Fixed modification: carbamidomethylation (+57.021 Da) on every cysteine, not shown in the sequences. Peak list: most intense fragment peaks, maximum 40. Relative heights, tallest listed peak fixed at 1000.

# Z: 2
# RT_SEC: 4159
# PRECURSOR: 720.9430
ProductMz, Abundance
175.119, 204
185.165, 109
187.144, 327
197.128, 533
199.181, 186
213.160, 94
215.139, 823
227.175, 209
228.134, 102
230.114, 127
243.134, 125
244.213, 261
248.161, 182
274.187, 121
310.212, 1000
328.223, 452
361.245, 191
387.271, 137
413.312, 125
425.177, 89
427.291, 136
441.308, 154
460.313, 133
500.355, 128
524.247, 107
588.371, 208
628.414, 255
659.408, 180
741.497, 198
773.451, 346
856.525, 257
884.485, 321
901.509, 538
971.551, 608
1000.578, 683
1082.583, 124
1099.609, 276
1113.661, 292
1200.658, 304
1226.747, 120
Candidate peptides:
1. ITLLVQNAGAVLTK (99%)
Modifications: none; Formula: C65H117N17O19; Precursor error: +0.2 ppm; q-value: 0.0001; Species: Entamoeba histolytica; Observed mass: 1439.871 Da; Order taken from the database: I1-T2, G9-A10, T13-K14
Peak annotations: int LV-CO = 185.165; a2 = 187.144; b2-H2O = 197.128; int LL-CO = 199.181; int LV = 213.160; b2 = 215.139; int LL = 227.175; int VQ = 228.134; y2 = 248.161; b3-H2O = 310.212; b3 = 328.223; y3 = 361.245; a4 = 413.312; int TLLV = 427.291; b4 = 441.308; y4 = 460.313; y6 = 588.371; y7 = 659.408; y8 = 773.451; y9-NH3 = 884.485; y9 = 901.509; y10 = 1000.578; y11 = 1113.661; y12 = 1226.747
Further peaks fit a co-eluting peptide: ELTQDDIQLLVR [z=2] - y1 = 175.119; b2 = 243.134; y2 = 274.187; y3 = 387.271; y4 = 500.355; y5 = 628.414; y6 = 741.497; y7 = 856.525; y8 = 971.551; y9 = 1099.609; y10 = 1200.658

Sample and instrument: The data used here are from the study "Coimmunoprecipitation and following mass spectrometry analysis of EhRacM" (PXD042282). Organism of origin: Entamoeba histolytica HM-1:IMSS. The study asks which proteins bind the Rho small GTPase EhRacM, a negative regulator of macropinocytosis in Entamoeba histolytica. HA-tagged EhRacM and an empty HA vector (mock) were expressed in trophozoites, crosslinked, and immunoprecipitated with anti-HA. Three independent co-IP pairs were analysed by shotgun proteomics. The sample: strain: HM-1:IMSS; material: trophozoites; genotype: empty vector (pEhEx-HA mock); treatment: DSP crosslinking; medium: BIS medium; extract: anti-HA co-immunoprecipitation eluate. Proteolytic enzyme: trypsin. The instrument was Orbitrap Fusion Lumos.